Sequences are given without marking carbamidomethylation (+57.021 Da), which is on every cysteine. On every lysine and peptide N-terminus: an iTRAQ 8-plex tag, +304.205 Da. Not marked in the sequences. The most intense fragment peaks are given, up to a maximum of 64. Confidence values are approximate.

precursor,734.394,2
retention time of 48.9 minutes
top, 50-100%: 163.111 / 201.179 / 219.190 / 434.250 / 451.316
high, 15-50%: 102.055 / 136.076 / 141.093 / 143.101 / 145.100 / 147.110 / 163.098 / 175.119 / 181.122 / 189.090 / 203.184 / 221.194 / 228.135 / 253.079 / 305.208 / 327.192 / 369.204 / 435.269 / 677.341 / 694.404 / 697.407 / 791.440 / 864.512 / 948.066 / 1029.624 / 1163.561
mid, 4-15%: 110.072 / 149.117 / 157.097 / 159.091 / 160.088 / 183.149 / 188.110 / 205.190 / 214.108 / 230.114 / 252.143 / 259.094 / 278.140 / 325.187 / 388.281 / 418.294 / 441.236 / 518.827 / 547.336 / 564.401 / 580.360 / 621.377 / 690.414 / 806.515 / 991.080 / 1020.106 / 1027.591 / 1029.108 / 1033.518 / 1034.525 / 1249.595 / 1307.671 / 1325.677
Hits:
* EQDLQDLFR [0.30]
Explained peaks:
immonium E	102.055
y1	175.119
b1	434.250
y3	435.269
b3	677.341
y6	791.440
b6	1033.518
y8	1034.525

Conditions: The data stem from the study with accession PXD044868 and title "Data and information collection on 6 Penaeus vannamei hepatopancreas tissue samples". The sample comes from Penaeus vannamei. The sample: material: hepatopancreas; treatment: white spot syndrome virus infection; time: 12 h post infection. The proteins underwent trypsin digestion. Instrument of acquisition: Q Exactive HF.